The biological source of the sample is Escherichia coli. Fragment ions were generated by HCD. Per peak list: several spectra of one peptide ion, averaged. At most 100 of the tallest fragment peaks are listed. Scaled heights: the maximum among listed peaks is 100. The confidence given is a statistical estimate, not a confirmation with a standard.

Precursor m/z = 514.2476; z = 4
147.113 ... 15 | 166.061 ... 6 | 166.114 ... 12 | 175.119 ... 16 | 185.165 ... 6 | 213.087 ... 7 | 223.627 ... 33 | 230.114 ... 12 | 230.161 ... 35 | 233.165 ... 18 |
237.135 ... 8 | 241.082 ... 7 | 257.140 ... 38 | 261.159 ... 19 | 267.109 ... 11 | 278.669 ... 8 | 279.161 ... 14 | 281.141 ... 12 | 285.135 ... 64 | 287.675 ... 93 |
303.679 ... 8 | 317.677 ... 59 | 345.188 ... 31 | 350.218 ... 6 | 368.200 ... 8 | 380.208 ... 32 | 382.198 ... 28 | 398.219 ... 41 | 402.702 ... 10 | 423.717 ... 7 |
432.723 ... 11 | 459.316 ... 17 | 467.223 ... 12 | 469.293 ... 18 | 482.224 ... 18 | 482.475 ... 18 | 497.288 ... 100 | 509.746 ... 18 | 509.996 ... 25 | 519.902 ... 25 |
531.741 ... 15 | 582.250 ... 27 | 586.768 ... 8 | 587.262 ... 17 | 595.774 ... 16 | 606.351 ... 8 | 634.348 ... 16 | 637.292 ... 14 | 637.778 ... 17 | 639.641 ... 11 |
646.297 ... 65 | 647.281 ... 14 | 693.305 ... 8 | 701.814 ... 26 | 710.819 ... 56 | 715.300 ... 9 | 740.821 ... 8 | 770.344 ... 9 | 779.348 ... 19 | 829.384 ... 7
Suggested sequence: HFLVHETQEEDDDRRK
Confidence: very high
Modified residues: none
Chemical formula: C86H132N28O31
Share of listed intensity explained: 82%
Bonds covered: 14 of 15
Source protein: 2,7-anhydro-N-acetylneuraminate hydratase (nanY, P39353)
Taxon: Escherichia coli
Ion assignments: b4 = 497.288, y4++ = 287.675, y10++ = 646.297, b2 = 285.135, b5++ = 317.677, y11++ = 710.819, b3 = 398.219, a2 = 257.140, y3++ = 230.161, b3-H2O = 380.208, y5++ = 345.188, b6++ = 382.198, y11-H2O++ = 701.814, precursor-NH3++++ = 509.996, y12+++ = 519.902, y12++ = 779.348, internal FL = 261.159, precursor-H2O++++ = 509.746, a4 = 469.293, internal FL-CO = 233.165, y3 = 459.316, y9-NH3++ = 587.262, b5 = 634.348, y9++ = 595.774, y8++ = 531.741, y1 = 147.113, y4-NH3++ = 279.161, y10-H2O++ = 637.292, internal TQ = 230.114, y7++ = 467.223, y15+++ = 639.641, internal HE = 267.109, b7++ = 432.723, y6++ = 402.702, y12-H2O++ = 770.344, y9-H2O++ = 586.768, y4-H2O++ = 278.669, b12++ = 740.821, a5 = 606.351, internal VH = 237.135, b7-H2O++ = 423.717, internal LVH = 350.218